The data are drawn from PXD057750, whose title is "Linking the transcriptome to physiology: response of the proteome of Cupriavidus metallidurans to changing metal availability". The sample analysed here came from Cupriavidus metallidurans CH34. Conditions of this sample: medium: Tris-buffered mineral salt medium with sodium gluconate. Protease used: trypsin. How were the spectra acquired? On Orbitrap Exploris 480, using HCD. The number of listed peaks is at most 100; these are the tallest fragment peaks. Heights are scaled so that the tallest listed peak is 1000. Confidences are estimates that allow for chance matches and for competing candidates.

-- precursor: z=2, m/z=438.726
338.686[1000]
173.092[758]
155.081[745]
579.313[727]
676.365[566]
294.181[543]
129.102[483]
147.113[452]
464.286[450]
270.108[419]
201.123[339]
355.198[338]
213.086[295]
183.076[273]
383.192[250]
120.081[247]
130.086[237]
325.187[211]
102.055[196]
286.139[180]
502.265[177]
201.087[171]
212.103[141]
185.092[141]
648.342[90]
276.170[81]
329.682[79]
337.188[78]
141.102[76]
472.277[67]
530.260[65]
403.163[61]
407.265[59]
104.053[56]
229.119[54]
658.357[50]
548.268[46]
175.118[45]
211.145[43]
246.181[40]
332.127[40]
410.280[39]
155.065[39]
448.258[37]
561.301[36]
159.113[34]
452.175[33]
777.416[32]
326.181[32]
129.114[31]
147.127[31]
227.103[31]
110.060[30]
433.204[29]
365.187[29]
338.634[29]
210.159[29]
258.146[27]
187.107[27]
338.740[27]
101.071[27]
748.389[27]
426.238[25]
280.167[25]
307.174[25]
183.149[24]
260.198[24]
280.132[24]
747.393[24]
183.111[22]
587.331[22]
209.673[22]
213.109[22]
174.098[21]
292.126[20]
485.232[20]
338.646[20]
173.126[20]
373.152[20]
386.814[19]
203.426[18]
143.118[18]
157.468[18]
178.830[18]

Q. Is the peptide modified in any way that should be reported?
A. No, nothing to report.

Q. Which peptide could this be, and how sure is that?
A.
1) EAPDGLFK (99%)

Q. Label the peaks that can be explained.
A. {"338.686": "y6 2+", "173.092": "a2", "579.313": "y5", "676.365": "y6", "294.181": "y2", "129.102": "y1-H2O", "147.113": "y1", "464.286": "y4", "270.108": "internal PDG", "213.086": "internal PD", "183.076": "b2-H2O", "383.192": "internal PDGL", "120.081": "F immonium", "130.086": "y1-NH3", "102.055": "a1", "286.139": "internal DGL", "201.087": "b2", "185.092": "internal PD-CO", "276.170": "y2-H2O", "329.682": "y6-H2O 2+", "530.260": "internal PDGLF", "407.265": "y3", "658.357": "y6-H2O", "561.301": "y5-H2O", "452.175": "b5-H2O", "433.204": "internal DGLF", "280.132": "b3-H2O", "174.098": "a2 13C"}

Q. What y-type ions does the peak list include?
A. y1, y2, y3, y4, y5 and y6.

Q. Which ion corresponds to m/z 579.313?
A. m/z 579.313 is assigned as y5, that is, the last 5 residues (DGLFK), charge 1+.

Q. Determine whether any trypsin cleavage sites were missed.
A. None.

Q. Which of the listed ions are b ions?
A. b2.